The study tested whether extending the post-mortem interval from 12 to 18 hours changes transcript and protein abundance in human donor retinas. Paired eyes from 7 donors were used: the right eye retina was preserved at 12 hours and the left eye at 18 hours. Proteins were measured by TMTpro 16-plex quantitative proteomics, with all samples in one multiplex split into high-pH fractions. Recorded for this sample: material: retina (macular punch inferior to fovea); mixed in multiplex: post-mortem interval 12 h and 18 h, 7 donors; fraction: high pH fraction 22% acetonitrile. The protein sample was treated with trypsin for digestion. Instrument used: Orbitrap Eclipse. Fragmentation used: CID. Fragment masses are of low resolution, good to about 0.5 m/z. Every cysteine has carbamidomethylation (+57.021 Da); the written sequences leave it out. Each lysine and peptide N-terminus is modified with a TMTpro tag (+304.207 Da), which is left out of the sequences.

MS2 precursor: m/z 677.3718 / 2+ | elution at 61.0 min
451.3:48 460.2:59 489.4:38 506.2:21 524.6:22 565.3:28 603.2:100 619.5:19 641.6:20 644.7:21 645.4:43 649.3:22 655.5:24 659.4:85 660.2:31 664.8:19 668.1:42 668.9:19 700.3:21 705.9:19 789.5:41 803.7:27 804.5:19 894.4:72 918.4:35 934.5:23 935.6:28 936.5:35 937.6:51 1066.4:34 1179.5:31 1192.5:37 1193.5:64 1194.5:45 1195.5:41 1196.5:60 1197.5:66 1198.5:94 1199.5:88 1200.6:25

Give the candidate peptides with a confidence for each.
MESLETALR
Confidence: 99%
Runners-up: none close

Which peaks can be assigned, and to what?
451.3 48 ?
460.2 59 y4
489.4 38 ?
506.2 21 ?
524.6 22 ?
565.3 28 b2
603.2 100 ?
619.5 19 ?
641.6 20 ?
644.7 21 ?
645.4 43 ?
649.3 22 ?
655.5 24 ?
659.4 85 ?
660.2 31 ?
664.8 19 ?
668.1 42 p-18^2
668.9 19 ?
700.3 21 ?
705.9 19 ?
789.5 41 y7
803.7 27 ?
804.5 19 ?
894.4 72 b5
918.4 35 y8
934.5 23 ?
935.6 28 ?
936.5 35 ?
937.6 51 ?
1066.4 34 b7
1179.5 31 b8
1192.5 37 ?
1193.5 64 ?
1194.5 45 ?
1195.5 41 ?
1196.5 60 ?
1197.5 66 ?
1198.5 94 ?
1199.5 88 ?
1200.6 25 ?

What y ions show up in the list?
y4, y7 and y8.

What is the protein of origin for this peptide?
Nesprin-2 (SYNE2, Q8WXH0), residues 1214 to 1222.

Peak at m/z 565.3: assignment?
m/z: 565.3 | Ion: b2 | Description: the first 2 residues (ME), charge 1+